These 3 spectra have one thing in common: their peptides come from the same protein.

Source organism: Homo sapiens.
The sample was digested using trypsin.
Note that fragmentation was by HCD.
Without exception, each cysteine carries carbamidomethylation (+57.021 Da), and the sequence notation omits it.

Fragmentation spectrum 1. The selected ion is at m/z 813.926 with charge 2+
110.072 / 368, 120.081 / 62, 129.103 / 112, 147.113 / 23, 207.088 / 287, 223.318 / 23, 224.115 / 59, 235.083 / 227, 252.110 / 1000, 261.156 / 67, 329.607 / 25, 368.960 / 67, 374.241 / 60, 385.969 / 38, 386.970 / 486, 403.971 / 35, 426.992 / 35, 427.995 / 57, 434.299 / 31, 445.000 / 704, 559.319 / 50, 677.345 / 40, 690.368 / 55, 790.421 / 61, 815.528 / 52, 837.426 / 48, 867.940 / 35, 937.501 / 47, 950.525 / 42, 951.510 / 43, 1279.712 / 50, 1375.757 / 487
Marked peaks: 147.113 y_1; 261.156 y_2; 374.241 y_3; 559.319 y_5; 690.368 y_6; 837.426 y_7; 950.525 y_8; 1375.757 y_13; 252.110 b_2; 677.345 b_7; 790.421 b_8; 937.501 b_9; 129.103 y_1-H2O; 235.083 b_2-NH3; 224.115 a_2; 110.072 imm. H; 120.081 imm. F
Best candidate: HNPTGAVLFMGQINK
Reliability: 99%

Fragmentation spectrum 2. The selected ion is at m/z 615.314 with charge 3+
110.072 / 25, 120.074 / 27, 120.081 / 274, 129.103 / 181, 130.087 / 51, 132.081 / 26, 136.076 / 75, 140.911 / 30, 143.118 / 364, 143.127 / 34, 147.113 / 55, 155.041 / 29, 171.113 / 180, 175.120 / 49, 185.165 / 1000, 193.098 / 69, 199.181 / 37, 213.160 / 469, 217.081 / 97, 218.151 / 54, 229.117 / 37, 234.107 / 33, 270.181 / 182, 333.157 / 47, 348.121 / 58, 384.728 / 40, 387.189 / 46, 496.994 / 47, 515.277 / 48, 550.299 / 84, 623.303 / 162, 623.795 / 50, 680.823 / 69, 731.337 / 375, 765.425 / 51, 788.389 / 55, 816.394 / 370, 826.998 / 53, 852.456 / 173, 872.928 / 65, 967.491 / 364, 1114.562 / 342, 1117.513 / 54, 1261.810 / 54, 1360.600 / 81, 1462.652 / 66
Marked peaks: 147.113 y_1; 218.151 y_2; 550.299 y_5; 765.425 y_7; 852.456 y_8; 967.491 y_9; 1114.562 y_10; 623.303 y_11(2+); 1360.600 y_12; 680.823 y_12(2+); 731.337 y_13(2+); 816.394 y_15(2+); 872.928 y_16(2+); 213.160 b_2; 270.181 b_3; 129.103 y_1-H2O; 130.087 y_1-NH3; 185.165 a_2; 143.118 internal-LG-CO; 171.113 internal-LG; 217.081 internal-TD; 333.157 internal-ANF; 348.121 internal-TDM; 387.189 internal-GITD; 120.081 imm. F
Best candidate: VLGITDMFDSSKANFAK
Reliability: 99%

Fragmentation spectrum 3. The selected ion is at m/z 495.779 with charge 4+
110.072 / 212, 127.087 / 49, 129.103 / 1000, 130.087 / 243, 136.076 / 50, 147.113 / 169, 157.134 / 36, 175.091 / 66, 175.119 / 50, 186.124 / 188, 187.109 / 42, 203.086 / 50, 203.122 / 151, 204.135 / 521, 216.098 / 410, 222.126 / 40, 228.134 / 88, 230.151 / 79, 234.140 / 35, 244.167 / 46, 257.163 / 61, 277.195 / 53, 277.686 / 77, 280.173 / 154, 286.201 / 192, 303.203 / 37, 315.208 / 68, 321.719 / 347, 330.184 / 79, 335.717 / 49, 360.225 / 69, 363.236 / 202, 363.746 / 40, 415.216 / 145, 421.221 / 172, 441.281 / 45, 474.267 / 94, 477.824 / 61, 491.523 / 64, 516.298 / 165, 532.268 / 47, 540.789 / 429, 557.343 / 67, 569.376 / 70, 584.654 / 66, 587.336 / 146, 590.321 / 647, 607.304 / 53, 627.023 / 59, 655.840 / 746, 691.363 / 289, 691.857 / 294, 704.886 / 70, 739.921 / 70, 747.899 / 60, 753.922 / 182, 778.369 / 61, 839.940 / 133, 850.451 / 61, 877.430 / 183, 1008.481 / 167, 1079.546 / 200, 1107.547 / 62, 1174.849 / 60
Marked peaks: 147.113 y_1; 204.135 y_2; 303.203 y_3; 360.225 y_4; 474.267 y_5; 540.789 y_10(2+); 590.321 y_11(2+); 655.840 y_12(2+); 691.363 y_13(2+); 747.899 y_14(2+); 627.023 y_17(3+); 230.151 b_2; 335.717 b_6(2+); 516.298 b_9(2+); 753.922 b_13(2+); 129.103 y_1-H2O; 130.087 y_1-NH3; 186.124 y_2-H2O; 187.109 y_2-NH3; 532.268 y_10-NH3(2+); 491.523 parent-NH3(4+); 175.091 internal-AM-CO; 203.086 internal-AM; 257.163 internal-KQ; 441.281 internal-KQLA; 136.076 imm. Y
Best candidate: TKKQLAMVMRYGVNGVGK
Reliability: 99%

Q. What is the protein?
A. Glia-derived nexin (SERPINE2, P07093).

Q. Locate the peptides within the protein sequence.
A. TKKQLAMVMRYGVNGVGK (73-90), VLGITDMFDSSKANFAK (310-326), HNPTGAVLFMGQINK (383-397).

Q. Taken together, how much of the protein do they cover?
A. 50 of its 398 residues (13%).